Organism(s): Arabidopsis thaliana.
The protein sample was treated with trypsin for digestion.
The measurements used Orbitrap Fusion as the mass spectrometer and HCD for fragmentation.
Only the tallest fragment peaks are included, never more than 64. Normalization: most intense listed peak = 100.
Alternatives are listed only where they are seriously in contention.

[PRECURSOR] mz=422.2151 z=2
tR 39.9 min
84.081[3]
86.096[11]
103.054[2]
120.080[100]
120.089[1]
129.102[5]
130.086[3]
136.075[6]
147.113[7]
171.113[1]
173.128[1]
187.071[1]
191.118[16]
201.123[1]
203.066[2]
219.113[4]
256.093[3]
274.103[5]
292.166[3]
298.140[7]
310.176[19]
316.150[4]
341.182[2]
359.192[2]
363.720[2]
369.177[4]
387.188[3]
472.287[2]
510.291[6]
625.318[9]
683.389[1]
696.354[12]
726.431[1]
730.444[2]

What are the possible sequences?
FADYSLK
Probability: 0.95

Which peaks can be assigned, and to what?
immonium K-NH3: 84.081
immonium L/I: 86.096
immonium F: 120.080
y1-H2O: 129.102
y1-NH3: 130.086
immonium Y: 136.075
y1: 147.113
int. SL-CO: 173.128
int. AD: 187.071
a2: 191.118
int. SL: 201.123
b2: 219.113
y4: 510.291
y5: 625.318
y6: 696.354

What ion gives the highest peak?
m/z: 120.080 | Ion: immonium F | Description: the immonium ion of phenylalanine

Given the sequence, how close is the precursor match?
Against the calculated m/z of 422.2160, the error is -2.1 ppm.

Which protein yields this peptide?
CCR4-NOT transcription complex subunit 11 (AN1_LOCUS22628, A0A654G253), residues 168 to 174; the same sequence is also encoded elsewhere (other genes: 5).

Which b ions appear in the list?
b2.